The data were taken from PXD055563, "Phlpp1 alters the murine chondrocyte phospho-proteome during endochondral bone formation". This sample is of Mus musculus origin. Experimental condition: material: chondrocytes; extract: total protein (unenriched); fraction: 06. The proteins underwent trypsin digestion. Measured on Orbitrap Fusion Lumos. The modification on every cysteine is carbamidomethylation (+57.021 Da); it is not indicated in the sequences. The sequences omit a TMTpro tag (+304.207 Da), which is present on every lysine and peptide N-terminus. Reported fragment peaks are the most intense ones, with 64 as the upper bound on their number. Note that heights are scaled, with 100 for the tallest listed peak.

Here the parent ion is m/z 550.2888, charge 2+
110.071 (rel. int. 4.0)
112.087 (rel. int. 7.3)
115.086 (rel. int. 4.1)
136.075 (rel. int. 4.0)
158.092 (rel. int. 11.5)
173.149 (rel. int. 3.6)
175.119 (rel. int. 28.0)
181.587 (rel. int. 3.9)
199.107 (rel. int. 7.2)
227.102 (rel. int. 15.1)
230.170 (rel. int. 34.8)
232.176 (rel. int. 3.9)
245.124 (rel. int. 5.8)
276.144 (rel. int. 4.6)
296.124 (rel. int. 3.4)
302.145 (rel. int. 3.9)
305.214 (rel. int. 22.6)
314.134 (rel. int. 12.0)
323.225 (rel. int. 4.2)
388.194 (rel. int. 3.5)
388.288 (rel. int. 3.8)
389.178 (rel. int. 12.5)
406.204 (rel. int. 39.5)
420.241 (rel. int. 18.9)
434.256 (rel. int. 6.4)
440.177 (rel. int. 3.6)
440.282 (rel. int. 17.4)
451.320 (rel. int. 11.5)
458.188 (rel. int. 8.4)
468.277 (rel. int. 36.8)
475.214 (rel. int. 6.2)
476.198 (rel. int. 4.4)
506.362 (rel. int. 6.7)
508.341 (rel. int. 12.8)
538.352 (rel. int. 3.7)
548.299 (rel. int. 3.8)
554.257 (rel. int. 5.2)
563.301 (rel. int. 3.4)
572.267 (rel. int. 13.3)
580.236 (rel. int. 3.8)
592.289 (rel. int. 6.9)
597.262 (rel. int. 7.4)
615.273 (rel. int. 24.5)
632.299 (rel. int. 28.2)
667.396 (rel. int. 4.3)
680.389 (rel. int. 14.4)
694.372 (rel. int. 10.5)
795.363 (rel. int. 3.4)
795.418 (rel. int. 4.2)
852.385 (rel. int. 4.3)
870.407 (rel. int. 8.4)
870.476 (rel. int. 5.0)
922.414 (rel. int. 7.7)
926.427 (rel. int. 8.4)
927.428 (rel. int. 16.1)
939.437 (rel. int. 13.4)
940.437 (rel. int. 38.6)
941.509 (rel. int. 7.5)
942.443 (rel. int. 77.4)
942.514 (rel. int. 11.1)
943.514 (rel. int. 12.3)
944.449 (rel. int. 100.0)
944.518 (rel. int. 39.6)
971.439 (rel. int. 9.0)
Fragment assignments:
  175.119 y1
  406.204 y4
  632.299 y6
  468.277 b1
  694.372 b3
  158.092 y1-17
  245.124 y2-17
  302.145 y3-17
  388.194 y4-18
  389.178 y4-17
  615.273 y6-17
  440.282 a1
  296.124 internal PES-18
  314.134 internal PES
  458.188 internal PESGS
  112.087 immonium R-17
  136.075 immonium Y
  305.214 intact tag
Candidate: YPESGSR
Conf.: fairly high, 85%
Competing matches: none found
Modified residues: only the fixed ones | Chemical formula: C41[13C]7H75N11[15N]2O16 | Calculated monoisotopic mass: 1098.5630 Da | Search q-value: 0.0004 | From protein: ATP-dependent RNA helicase DDX42 (Ddx42, Q810A7) | Taxon: Mus musculus